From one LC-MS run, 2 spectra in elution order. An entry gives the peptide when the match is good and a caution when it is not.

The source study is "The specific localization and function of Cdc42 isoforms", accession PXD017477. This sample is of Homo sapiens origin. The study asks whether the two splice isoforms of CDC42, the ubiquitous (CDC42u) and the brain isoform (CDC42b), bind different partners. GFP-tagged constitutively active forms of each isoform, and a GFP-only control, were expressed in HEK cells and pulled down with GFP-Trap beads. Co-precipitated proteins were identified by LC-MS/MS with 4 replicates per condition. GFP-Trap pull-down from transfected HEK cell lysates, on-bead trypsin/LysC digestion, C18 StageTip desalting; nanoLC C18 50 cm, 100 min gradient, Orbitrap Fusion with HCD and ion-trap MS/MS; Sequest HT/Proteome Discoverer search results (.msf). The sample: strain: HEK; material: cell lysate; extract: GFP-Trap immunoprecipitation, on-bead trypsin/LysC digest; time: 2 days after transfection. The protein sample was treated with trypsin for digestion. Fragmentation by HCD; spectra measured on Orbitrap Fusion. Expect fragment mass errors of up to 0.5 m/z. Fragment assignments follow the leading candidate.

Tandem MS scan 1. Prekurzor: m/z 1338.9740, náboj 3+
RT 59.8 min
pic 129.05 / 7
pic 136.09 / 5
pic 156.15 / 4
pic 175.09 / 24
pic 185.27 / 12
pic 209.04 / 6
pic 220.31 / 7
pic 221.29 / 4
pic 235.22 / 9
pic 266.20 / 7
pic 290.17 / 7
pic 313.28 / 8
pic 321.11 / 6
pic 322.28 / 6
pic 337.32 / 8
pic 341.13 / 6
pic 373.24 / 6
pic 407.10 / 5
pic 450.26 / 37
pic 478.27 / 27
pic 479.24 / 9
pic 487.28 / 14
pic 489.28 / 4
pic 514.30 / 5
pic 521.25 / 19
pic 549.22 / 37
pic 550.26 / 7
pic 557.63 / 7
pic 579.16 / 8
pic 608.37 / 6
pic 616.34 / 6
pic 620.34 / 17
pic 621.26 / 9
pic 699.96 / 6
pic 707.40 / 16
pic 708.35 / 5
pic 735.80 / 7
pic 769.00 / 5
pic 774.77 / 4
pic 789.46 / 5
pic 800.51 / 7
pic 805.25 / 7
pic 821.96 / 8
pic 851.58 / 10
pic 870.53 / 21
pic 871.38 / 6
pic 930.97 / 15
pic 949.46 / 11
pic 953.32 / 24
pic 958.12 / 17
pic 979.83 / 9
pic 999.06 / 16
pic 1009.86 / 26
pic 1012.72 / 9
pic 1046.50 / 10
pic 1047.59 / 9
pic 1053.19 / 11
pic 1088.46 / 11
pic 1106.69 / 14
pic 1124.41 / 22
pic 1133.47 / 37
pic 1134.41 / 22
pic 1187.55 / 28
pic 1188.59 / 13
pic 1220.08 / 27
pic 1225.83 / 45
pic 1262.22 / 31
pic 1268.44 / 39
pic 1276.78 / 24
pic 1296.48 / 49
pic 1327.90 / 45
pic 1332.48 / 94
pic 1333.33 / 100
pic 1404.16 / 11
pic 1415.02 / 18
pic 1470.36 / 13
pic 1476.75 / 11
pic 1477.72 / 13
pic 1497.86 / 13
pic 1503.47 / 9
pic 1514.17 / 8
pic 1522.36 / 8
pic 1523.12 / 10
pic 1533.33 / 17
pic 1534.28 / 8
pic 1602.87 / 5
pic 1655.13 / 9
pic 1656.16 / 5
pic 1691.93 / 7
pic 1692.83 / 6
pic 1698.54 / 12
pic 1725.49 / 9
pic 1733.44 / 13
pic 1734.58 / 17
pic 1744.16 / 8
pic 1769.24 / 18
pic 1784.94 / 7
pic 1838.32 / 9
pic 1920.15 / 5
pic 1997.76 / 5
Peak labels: 1333.33: precursor-H2O+++, 1225.83: y31+++, 1268.44: y32+++, 549.22: b5, 450.26: y3, 1187.55: y9, 478.27: b4, 1276.78: b23++, 953.32: b17++, 1124.41: y18++, 870.53: y6, 1415.02: b25++, 1769.24: y30++, 620.34: b6, 1533.33: y25++, 707.40: y5 or b7, 999.06: y16++, 1698.54: y28++, 1476.75: y24++, 1523.12: b27++, 851.58: b23+++, 1046.50: y17-H2O++ or b10-NH3, 621.26: b6 iso1, 1655.13: y27++ or b29++, 479.24: b4 iso1, 1838.32: y31++, 313.28: a3, 1514.17: b27-NH3++ or b27-H2O++, 129.05: y1-H2O, 550.26: b5 iso1, 290.17: y4++, 1691.93: y13, 871.38: y6 iso1, 1692.83: y13 iso1, 341.13: b3, 136.09: Imm-Y, 789.46: y12++
Candidate sequences: {"VLQHAASN[Deamidated]KLFEGENEHLSSMNNYLSETYQEFRK": 0.40, "VLQHAASNKLFEGENEHLSSMNNYLSETYQEFRK isolated at M+1": 0.25, "VLQHAASNKLFEGENEHLSSMN[Deamidated]NYLSETYQEFRK": 0.05, "VLQHAASNKLFEGEN[Deamidated]EHLSSMNNYLSETYQEFRK": 0.05, "none of these": 0.25}

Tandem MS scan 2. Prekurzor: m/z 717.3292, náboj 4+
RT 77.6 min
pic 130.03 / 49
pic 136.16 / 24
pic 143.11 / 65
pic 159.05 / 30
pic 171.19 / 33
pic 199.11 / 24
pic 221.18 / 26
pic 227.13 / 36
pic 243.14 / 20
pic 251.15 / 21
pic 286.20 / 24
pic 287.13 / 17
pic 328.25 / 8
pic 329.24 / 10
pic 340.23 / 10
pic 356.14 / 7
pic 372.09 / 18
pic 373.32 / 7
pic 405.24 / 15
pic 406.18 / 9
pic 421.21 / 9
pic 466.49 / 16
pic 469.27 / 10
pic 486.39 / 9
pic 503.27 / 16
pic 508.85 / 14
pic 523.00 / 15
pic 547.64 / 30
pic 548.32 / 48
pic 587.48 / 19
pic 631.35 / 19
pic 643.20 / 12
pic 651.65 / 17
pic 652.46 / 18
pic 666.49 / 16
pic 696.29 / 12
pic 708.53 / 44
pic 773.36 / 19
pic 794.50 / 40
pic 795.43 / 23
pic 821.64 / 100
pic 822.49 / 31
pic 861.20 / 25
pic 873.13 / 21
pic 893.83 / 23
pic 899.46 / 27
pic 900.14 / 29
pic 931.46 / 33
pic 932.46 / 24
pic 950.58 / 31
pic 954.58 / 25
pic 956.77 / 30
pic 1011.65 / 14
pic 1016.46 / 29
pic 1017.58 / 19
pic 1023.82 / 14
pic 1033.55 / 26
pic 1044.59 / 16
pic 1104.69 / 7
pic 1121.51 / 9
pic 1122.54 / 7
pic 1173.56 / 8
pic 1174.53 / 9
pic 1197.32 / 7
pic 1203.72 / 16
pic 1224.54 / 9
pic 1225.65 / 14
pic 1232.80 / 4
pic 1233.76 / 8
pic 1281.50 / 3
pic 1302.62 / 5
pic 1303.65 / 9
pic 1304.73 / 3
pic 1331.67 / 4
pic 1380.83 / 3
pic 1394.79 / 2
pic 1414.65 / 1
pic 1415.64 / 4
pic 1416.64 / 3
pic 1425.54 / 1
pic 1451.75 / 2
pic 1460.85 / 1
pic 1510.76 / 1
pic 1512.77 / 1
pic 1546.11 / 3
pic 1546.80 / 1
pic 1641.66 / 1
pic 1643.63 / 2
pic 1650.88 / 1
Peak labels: 821.64: y13++, 143.11: a2, 548.32: y13+++, 708.53: y11++, 794.50: y6, 171.19: b2, 931.46: y7, 159.05: Imm-W, 899.46: y21+++, 286.20: b3, 932.46: y7 iso1, 136.16: Imm-Y, 795.43: y6 iso1, 873.13: y14++, 631.35: y5, 773.36: y12++ or b13-H2O++, 587.48: y9++, 503.27: y4, 466.49: y7++, 1044.59: y8, 523.00: y8++, 1023.82: y16++, 1224.54: b10, 421.21: a4, 1121.51: b9, 1303.65: b11-H2O, 486.39: y4-NH3, 1173.56: y9, 1122.54: b9 iso1, 1104.69: b9-NH3, 1302.62: y10, 1415.64: y11, 1281.50: y20-H2O++, 1416.64: y11 iso1, 1304.73: b11-H2O iso1
Candidate sequences: {"GLDYENKDWCPELEELHYQAAWR isolated at M+1": 0.90}